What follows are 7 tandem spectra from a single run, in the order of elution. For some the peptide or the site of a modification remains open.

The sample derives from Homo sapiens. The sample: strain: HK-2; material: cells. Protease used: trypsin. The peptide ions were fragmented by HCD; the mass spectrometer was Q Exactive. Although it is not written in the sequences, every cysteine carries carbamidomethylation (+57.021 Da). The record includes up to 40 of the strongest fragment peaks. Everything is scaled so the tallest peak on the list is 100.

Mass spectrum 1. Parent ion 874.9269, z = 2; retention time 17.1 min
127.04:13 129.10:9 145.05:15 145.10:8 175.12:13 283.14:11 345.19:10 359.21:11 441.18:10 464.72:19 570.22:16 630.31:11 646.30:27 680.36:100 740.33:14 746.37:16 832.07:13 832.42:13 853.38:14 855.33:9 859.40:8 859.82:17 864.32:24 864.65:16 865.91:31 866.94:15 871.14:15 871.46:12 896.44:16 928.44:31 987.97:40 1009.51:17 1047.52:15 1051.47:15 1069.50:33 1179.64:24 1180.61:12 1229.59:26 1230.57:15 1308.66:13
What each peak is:
y1 +R 175.12
y3 +PS 359.21
y6 +PHS 680.36
y8 +TD 896.44
y9 +I 1009.51
y11 +GL 1179.64
y12 +E 1308.66
b4 441.18
b5 +E 570.22
b7 +GL 740.33
b10 +ITD 1069.50
b10-18 1051.47
prec-18(2+) 865.91
First choice: ESSHEGLITDPHSPSR (confidence 0.90)

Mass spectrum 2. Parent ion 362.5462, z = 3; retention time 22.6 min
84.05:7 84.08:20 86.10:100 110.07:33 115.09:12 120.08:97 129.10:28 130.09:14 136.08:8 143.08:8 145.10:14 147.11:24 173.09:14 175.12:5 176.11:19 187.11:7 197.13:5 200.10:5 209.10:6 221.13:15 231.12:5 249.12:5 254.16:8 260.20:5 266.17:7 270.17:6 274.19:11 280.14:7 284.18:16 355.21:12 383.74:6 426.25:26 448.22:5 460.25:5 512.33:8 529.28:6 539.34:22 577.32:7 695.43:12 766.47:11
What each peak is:
y1 +K 147.11
y2 +H 284.18
y3 +A 355.21
y4 +A 426.25
y5 +L 539.34
y5(2+) 270.17
y7 +GV 695.43
y8 +A 766.47
y8(2+) 383.74
b2 +FT 249.12
b5 +AAG 448.22
y1-18 129.10
y1-17 130.09
y2-18 266.17
b2-18 231.12
b6-18 529.28
a2 221.13
internal AA-28 115.09
internal AA 143.08
internal TA-28 145.10
internal TA 173.09
internal AAG 200.10
internal AH 209.10
internal AAH 280.14
Imm-K-17 84.08
Imm-L/I 86.10
Imm-H 110.07
Imm-F 120.08
First choice: FTAAGVLAAHK (confidence 0.99)

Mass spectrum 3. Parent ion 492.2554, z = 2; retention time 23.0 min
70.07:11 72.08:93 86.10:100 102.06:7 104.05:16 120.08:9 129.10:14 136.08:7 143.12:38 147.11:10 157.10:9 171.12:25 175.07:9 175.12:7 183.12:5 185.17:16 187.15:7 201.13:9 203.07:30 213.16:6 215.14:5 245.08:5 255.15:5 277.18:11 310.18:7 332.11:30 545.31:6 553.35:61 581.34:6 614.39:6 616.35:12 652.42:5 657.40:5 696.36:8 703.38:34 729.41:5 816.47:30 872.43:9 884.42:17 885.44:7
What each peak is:
y1 +K 147.11
y2 +Y 310.18
y5 +GTL 581.34
y6 +D 696.36
y8 +GM 884.42
b2 +VG 157.10
a2 129.10
internal TL-28 187.15
internal TL 215.14
Imm-V 72.08
Imm-L/I 86.10
Imm-M 104.05
Imm-Y 136.08
First choice: VGMDGTLYK (confidence 0.90)

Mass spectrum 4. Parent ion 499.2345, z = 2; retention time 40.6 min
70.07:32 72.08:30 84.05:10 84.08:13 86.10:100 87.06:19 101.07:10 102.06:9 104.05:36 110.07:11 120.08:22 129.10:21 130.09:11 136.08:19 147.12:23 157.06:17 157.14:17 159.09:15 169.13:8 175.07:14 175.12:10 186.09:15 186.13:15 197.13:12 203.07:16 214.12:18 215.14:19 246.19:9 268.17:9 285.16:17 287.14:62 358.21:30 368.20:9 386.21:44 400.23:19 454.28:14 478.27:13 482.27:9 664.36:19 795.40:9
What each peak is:
y1 +K 147.12
y2 +V 246.19
y4 +TM 478.27
y5 +W 664.36
y6 +M 795.40
b2 +SD 203.07
y1-18 129.10
y1-17 130.09
a2 175.07
Imm-V 72.08
Imm-K-17 84.08
Imm-M 104.05
Imm-W 159.09
First choice: SDMWTMVK (confidence 0.99)

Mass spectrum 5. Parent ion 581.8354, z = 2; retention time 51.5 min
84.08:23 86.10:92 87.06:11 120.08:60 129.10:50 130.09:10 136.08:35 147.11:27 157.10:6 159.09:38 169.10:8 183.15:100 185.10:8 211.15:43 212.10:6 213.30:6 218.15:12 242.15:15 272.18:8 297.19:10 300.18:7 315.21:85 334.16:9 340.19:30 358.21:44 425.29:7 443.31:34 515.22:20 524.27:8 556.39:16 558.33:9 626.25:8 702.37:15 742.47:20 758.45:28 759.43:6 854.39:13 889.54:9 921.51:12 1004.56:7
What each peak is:
y1 +K 147.11
y3 +PN 358.21
y5 +SL 558.33
y7 +SI 758.45
y8 +Y 921.51
b3 +AGL 242.15
y1-18 129.10
y1-17 130.09
Imm-K-17 84.08
Imm-L/I 86.10
Imm-N 87.06
Imm-Y 136.08
First choice: AGLYSISLPNK (confidence 0.99)

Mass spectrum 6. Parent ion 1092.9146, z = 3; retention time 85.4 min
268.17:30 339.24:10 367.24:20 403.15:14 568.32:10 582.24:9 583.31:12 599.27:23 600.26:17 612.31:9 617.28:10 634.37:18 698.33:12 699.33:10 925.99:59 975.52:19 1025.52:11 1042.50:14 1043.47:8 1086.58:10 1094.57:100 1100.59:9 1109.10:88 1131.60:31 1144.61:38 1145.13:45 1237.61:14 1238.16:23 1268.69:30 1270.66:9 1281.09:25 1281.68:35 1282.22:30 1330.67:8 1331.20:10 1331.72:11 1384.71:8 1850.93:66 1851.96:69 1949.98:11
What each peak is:
y5 634.37
y10 1131.60
y11 +H 1268.69
y17(2+) 925.99
y18(2+) +V 975.52
y21(2+) +PAV 1109.10
y22(2+) +A 1144.61
b6 617.28
y21-17(2+) 1100.59
b6-18 599.27
b6-17 600.26
b7-18 698.33
b7-17 699.33
b10-18 1042.50
b10-17 1043.47
internal PGSLID 583.31
First choice: TIGCNAVSWAPAVVPGSLIDHPSGQKPNYIK (confidence 0.90)

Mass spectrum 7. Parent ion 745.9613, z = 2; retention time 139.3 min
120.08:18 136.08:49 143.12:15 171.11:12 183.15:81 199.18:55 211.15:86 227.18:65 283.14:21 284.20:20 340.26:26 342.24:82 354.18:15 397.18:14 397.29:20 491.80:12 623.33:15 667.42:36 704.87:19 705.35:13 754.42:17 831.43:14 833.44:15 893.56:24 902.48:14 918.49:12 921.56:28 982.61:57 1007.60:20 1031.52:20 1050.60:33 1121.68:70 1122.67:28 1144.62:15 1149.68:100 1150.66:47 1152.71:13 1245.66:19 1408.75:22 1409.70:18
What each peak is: no assignments
First choice: unknown